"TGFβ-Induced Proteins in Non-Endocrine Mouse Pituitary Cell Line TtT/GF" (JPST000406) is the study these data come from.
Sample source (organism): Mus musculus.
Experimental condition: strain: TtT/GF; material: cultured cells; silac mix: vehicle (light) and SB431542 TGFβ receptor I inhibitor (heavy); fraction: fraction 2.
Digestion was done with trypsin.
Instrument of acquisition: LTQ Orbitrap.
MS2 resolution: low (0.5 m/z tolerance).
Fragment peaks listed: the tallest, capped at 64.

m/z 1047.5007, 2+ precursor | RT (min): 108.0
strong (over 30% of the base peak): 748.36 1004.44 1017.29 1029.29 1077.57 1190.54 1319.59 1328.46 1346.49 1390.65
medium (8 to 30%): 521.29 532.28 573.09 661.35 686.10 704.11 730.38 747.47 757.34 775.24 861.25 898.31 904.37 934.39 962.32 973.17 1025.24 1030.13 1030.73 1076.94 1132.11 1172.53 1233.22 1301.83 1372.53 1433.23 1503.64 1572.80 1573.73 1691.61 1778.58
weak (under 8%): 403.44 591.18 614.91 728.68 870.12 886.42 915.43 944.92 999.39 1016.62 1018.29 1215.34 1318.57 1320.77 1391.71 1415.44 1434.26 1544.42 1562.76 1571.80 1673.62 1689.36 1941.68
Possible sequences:
  AAFDDAIAELDTLSEESYK[+6.0201] (prob. 99%)
Modifications: a heavy SILAC label on K19
Intensity explained: 72%
Bond coverage: 13 of 18
Neutral mass: 2092.987 Da
What each peak is:
532.28,y4
573.09,b6-H2O
591.18,b6
661.35,y5
686.10,b7-H2O
704.11,b7
748.36,y6
757.34,b8-H2O
775.24,b8
861.25,y7
886.42,b9-H2O
904.37,b9
962.32,y8
999.39,b10-H2O
1017.29,b10
1018.29,b10 M+1
1077.57,y9
1172.53,y10-H2O
1190.54,y10
1215.34,b12-H2O
1233.22,b12
1318.57,a13
1319.59,y11
1320.77,y11 M+1
1328.46,b13-H2O
1346.49,b13
1372.53,y12-H2O
1390.65,y12
1391.71,y12 M+1
1415.44,b14-H2O
1503.64,y13
1544.42,b15-H2O
1562.76,b15
1673.62,b16-H2O
1691.61,b16
1778.58,b17
1941.68,b18